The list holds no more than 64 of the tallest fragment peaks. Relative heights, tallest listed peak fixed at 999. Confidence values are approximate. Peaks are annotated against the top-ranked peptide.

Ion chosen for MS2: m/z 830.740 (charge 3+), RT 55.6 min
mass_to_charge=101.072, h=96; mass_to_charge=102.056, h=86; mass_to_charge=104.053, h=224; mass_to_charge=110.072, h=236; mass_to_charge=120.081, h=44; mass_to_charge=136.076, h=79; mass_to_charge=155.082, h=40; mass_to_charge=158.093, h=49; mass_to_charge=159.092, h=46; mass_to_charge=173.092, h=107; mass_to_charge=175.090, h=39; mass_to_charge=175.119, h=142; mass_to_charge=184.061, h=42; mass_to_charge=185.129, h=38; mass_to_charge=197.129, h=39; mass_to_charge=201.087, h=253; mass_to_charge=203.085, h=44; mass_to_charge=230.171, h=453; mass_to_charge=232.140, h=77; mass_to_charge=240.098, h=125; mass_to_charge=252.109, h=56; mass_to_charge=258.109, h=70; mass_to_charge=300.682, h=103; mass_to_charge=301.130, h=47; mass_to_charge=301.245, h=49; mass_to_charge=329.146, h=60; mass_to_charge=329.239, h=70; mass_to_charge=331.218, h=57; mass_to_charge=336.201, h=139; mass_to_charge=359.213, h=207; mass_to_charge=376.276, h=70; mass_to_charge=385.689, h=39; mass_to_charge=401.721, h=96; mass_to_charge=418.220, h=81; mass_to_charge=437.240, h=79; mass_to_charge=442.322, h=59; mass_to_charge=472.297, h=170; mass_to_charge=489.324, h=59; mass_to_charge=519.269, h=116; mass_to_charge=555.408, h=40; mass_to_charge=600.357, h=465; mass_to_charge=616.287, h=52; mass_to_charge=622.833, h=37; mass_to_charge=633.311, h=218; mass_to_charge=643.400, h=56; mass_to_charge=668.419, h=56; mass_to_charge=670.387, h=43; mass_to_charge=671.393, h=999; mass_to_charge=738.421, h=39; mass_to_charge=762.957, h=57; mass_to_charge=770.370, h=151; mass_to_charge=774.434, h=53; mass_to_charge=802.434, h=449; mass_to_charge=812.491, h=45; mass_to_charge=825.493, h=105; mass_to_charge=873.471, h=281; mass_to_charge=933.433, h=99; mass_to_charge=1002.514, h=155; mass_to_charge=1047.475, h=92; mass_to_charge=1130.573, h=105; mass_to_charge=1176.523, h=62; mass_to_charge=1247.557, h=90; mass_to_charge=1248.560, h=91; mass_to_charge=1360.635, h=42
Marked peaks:
| m/z | ion |
|---|---|
| 175.119 | y1 +R |
| 232.140 | y2 +G |
| 418.220 | y3 +W |
| 519.269 | y4 +T |
| 633.311 | y5 +N |
| 770.370 | y6 +H |
| 385.689 | y6(2+) |
| 933.433 | y7 +Y |
| 1047.475 | y8 +N |
| 1176.523 | y9 +E |
| 1247.557 | y10 +A |
| 1360.635 | y11 +L |
| 359.213 | b1 +[+229.1629]-E |
| 472.297 | b2 +L |
| 600.357 | b3 +Q |
| 671.393 | b4 +A |
| 802.434 | b5 +M |
| 873.471 | b6 +A |
| 1002.514 | b7 +E |
| 1130.573 | b8 +Q |
| 158.093 | y1-17 |
| 616.287 | y5-17 |
| 331.218 | a1 |
| 643.400 | a4 |
| 774.434 | a5 |
| 173.092 | int. AE-28 |
| 175.090 | int. AM-28 |
| 185.129 | int. LA |
| 201.087 | int. AE |
| 203.085 | int. AM |
| 240.098 | int. EQ-18 |
| 252.109 | int. HN |
| 258.109 | int. EQ |
| 301.130 | int. YH |
| 329.146 | int. AEQ |
| 101.072 | Imm-Q |
| 102.056 | Imm-E |
| 104.053 | Imm-M |
| 110.072 | Imm-H |
| 136.076 | Imm-Y |
| 159.092 | Imm-W |
| 230.171 | tag ion |
| 1248.560 | y10 isotope |
Candidate: [+229.1629]-ELQAMAEQLAENYHNTWGR
Chance of being right: 0.99
Molecular formula: C105[13C]4H165N30[15N]O34S | Calculated mass: 2489.1960 Da | Cleavages seen: 18 of 18 | Protein match: Ryanodine receptor 1 (Ryr1, E9PZQ0) | Residues: 2871-2889 | Measured neutral mass: 2489.198 Da | Residues whose order the peaks leave open: none

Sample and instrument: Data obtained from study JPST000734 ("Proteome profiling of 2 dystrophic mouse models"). Origin (species): Mus musculus. Digestion was done with trypsin. Instrument: Q Exactive, HCD.